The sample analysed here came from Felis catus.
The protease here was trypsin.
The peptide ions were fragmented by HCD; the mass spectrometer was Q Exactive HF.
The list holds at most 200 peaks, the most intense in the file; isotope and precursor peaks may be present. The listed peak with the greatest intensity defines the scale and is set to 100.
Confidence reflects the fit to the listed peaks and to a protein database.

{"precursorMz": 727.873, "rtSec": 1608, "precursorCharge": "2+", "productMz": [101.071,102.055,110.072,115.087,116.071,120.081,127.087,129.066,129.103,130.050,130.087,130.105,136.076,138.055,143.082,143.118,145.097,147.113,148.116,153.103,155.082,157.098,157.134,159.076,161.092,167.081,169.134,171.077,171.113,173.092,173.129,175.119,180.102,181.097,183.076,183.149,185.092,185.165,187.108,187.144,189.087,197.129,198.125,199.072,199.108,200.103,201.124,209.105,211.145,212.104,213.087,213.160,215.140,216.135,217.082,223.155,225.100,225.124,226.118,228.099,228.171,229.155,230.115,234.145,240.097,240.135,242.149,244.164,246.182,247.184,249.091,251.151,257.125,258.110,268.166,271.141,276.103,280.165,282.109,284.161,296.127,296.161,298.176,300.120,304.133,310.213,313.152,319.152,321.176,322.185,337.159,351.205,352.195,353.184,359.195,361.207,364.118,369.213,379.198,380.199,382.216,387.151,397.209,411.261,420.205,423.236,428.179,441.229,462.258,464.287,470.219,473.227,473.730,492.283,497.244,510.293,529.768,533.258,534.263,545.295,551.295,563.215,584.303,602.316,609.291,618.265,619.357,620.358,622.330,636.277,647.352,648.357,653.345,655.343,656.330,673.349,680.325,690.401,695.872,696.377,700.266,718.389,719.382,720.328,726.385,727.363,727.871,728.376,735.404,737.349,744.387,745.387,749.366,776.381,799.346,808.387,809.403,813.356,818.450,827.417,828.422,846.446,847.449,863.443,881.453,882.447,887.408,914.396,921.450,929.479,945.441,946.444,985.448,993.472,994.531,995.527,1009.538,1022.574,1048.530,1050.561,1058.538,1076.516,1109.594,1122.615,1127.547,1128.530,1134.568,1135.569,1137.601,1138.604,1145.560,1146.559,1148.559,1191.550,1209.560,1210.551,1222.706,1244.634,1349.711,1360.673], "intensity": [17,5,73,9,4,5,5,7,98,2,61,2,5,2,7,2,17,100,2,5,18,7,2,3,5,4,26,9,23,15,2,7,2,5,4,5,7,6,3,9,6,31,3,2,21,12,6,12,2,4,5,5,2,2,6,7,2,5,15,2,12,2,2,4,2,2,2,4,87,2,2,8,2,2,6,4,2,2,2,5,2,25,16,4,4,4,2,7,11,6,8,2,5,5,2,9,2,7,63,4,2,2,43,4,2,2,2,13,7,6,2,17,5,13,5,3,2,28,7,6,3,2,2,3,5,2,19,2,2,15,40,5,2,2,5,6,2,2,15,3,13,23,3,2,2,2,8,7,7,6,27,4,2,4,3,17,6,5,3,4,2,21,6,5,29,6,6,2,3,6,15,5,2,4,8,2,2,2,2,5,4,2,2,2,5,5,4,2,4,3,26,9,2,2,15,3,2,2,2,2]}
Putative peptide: (pyro)-QIATLHAQM(ox)TDVK
Conf.: confident
Calculated mass: 1453.7235 Da
Intensity explained: 68%
Bonds covered: 11 of 12
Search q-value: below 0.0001
Neutral mass: 1453.731 Da
Residues the ladder does not order: Q1-I2
Peak annotations:
y1	147.11
y2	246.18
y3	361.21
y4	462.26
y5	609.29
y6	737.35
y7	808.39
y8	945.44
y8 2+	473.23
y9	1058.54
y9 2+	529.77
b2	225.12
b3	296.16
b4	397.21
b5	510.29
b6	647.35
b7	718.39
b8	846.45
b9	993.47
b9 2+	497.24
b11	1209.56
y1-H2O	129.10
y1-NH3	130.09
y2-H2O	228.17
y2-NH3	229.16
y5-CH4SO	545.30
y6-CH4SO	673.35
y6-NH3	720.33
y7-CH4SO	744.39
y8-CH4SO	881.45
y8-CH4SO 2+	441.23
y9-CH4SO	994.53
b4-H2O	379.20
b5-H2O	492.28
b9-CH4SO	929.48
b10-H2O	1076.52
b11-CH4SO	1145.56
b11-H2O	1191.55
b12-CH4SO	1244.63
a2	197.13
a3	268.17
a4	369.21
a6	619.36
a8	818.45
precursor-CH4SO 2+	695.87
precursor 2+	727.87
int AT-CO	145.10
int AT-H2O	155.08
int AT	173.09
int TL-CO	187.14
int TD-CO	189.09
int TD-H2O	199.07
int AQ	200.10
int HA	209.11
int TL	215.14
int TD	217.08
int LH-CO	223.16
int M(ox)T	249.09
int LH	251.15
int QM(ox)	276.10
int LHA	322.19
int M(ox)TD	364.12
int ATLH	423.24
imm(Q)	101.07
imm(H)	110.07
y1-H2O 13C	130.11
y1 13C	148.12
y2 13C	247.18
b4-H2O 13C	380.20
y8 2+ 13C	473.73
a6 13C	620.36
b6 13C	648.36
precursor-CH4SO 2+ 13C	696.38
precursor 2+ 13C	728.38
y7-CH4SO 13C	745.39
b8 13C	847.45
y8 13C	946.44
y9-CH4SO 13C	995.53
b11-CH4SO 13C	1146.56